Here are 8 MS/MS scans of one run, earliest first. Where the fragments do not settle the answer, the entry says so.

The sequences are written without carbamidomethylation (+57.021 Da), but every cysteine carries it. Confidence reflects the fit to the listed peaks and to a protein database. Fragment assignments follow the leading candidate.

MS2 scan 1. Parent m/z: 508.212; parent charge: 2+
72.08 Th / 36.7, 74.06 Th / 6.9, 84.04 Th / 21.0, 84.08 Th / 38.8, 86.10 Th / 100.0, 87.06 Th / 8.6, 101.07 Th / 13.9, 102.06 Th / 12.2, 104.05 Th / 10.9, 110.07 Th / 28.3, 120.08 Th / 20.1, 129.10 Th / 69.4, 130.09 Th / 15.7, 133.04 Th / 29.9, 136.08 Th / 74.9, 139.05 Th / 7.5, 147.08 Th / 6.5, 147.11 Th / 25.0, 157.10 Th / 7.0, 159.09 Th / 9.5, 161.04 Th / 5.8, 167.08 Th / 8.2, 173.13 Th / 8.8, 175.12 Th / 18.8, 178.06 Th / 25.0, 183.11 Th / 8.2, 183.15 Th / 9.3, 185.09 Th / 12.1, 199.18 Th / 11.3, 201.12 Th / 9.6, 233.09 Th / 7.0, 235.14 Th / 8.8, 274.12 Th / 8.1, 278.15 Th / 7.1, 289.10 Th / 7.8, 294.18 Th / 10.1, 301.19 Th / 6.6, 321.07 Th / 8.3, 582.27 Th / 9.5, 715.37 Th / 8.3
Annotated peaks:
| m/z | ion |
|---|---|
| 84.08 | immonium K-NH3 |
| 104.05 | immonium M |
| 129.10 | y1-H2O |
| 130.09 | y1-NH3 |
| 136.08 | immonium Y |
| 147.11 | y1 |
| 278.15 | y2 |
Sequences that fit:
  YDDMAAAMK (possible, 40%)

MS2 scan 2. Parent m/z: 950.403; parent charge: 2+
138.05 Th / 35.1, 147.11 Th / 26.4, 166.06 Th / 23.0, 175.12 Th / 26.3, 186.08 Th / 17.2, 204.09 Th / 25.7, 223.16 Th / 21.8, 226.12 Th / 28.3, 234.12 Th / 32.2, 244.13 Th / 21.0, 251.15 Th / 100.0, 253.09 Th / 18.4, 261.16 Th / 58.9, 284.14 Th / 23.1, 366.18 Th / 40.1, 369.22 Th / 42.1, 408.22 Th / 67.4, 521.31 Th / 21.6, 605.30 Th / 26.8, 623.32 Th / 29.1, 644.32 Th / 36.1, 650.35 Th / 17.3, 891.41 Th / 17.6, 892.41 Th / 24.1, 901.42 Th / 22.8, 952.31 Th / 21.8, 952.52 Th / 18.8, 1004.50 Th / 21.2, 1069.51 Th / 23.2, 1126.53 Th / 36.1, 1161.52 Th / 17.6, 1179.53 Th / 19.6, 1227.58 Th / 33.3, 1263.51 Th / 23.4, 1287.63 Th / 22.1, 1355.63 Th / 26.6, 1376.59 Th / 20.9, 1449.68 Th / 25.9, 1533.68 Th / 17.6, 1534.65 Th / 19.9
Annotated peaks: none
Sequences that fit: unknown

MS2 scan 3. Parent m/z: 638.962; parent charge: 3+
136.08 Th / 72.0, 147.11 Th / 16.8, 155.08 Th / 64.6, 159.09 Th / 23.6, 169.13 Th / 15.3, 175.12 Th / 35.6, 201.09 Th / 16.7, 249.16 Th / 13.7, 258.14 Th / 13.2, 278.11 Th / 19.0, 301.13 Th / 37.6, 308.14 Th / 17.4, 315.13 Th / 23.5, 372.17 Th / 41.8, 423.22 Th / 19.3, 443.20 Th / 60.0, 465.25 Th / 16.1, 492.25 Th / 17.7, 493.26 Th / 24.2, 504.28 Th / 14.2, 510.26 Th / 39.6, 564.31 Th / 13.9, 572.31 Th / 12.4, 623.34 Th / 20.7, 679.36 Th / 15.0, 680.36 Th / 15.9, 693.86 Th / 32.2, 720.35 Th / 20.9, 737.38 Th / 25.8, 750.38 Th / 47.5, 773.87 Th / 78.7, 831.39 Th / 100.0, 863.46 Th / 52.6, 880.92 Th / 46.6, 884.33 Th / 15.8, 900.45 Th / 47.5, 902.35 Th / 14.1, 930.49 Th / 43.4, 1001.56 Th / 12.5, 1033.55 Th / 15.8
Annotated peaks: none
Sequences that fit: not identified

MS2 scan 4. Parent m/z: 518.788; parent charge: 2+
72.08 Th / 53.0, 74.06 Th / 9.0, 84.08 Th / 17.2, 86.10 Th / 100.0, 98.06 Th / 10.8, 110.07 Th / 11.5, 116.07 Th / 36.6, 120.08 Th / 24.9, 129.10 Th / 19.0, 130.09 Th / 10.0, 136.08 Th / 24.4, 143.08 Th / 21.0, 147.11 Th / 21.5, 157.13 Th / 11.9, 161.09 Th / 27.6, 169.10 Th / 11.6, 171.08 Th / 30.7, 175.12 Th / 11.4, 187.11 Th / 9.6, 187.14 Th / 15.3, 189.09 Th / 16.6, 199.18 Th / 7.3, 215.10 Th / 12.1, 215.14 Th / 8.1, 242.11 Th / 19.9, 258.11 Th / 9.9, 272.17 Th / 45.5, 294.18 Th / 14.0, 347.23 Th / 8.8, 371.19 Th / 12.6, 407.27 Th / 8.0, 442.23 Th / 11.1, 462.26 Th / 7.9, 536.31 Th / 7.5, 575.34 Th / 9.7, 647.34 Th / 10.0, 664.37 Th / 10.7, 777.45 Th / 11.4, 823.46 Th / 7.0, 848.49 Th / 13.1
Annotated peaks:
| m/z | ion |
|---|---|
| 72.08 | immonium V |
| 74.06 | immonium T |
| 84.08 | immonium K-NH3 |
| 86.10 | immonium L/I |
| 120.08 | immonium F |
| 129.10 | y1-H2O |
| 130.09 | y1-NH3 |
| 143.08 | b2 |
| 147.11 | y1 |
| 371.19 | b4 |
| 442.23 | b5 |
Sequences that fit:
  AAVEALSFTK (possible, 60%)
Probable second peptide in the scan: VDTFLDSLK/2 at m/z 519.28, with b2 215.10, y3 347.23, y4 462.26, y5 575.34, y7 823.46

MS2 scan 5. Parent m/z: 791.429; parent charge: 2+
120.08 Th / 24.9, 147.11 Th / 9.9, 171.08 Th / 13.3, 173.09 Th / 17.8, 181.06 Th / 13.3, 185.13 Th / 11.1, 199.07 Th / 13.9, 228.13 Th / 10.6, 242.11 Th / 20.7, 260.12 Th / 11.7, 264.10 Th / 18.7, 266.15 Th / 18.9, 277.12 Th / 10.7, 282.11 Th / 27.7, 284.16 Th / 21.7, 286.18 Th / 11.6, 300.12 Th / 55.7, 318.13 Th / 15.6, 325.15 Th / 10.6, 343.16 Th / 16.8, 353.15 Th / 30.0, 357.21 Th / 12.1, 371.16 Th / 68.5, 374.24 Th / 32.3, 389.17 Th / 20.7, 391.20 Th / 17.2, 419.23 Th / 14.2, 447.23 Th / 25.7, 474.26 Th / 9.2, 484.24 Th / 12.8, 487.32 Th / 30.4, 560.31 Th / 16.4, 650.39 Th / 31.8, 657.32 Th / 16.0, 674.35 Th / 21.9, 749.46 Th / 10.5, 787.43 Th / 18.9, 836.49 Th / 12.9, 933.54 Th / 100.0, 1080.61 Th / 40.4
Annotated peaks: none
Sequences that fit: no peptide assigned

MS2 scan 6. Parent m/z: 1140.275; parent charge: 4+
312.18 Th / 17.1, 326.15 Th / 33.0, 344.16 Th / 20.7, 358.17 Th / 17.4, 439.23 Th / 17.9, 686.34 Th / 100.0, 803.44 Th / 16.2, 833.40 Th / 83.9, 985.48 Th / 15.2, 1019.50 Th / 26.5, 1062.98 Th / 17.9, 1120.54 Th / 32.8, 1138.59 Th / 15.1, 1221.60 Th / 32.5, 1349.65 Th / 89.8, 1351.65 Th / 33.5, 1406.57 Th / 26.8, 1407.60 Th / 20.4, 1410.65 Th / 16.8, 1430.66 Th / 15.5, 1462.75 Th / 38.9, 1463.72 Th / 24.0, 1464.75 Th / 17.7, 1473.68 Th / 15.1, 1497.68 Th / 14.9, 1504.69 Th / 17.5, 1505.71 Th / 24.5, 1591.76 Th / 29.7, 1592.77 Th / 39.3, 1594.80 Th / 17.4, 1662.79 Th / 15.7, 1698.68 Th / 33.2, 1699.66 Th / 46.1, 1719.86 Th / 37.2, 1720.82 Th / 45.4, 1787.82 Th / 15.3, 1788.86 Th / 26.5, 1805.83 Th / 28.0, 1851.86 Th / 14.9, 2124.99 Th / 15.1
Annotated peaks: none
Sequences that fit: unidentified

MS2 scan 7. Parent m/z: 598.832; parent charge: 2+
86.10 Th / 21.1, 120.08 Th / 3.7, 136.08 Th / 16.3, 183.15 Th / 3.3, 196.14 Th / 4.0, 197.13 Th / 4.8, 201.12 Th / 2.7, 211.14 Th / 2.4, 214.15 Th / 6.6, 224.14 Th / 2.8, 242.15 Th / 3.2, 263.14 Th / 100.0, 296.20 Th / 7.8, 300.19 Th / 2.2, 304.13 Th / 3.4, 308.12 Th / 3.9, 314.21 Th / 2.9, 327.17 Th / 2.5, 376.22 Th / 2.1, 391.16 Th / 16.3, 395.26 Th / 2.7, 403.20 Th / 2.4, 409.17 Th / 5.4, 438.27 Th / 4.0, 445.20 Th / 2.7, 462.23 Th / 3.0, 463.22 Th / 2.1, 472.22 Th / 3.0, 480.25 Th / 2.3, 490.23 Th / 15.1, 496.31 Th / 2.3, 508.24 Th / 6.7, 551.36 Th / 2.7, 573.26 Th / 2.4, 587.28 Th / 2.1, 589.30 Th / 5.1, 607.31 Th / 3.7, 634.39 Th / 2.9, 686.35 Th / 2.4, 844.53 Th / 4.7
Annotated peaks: none
Sequences that fit: no peptide assigned

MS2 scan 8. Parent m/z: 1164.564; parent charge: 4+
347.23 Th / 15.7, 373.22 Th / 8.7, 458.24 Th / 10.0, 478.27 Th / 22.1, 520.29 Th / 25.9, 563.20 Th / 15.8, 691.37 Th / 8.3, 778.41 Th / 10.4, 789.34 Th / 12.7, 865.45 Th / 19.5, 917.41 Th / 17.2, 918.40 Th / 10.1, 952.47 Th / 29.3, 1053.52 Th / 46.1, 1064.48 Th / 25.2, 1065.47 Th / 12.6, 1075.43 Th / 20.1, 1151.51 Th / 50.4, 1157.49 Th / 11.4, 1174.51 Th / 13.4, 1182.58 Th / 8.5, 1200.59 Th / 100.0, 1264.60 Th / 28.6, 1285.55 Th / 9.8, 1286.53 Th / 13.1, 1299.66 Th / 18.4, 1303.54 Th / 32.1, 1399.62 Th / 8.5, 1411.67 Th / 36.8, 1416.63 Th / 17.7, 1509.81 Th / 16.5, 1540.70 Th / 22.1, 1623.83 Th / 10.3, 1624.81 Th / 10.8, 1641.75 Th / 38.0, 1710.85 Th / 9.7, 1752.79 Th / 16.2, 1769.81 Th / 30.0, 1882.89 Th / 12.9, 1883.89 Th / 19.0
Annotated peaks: none
Sequences that fit: no reliable match

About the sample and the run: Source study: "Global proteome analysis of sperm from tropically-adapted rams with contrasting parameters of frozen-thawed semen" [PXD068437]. Species of origin: Ovis aries. Sample conditions: strain: hair sheep. Proteolysis: trypsin. Run on Q Exactive Plus.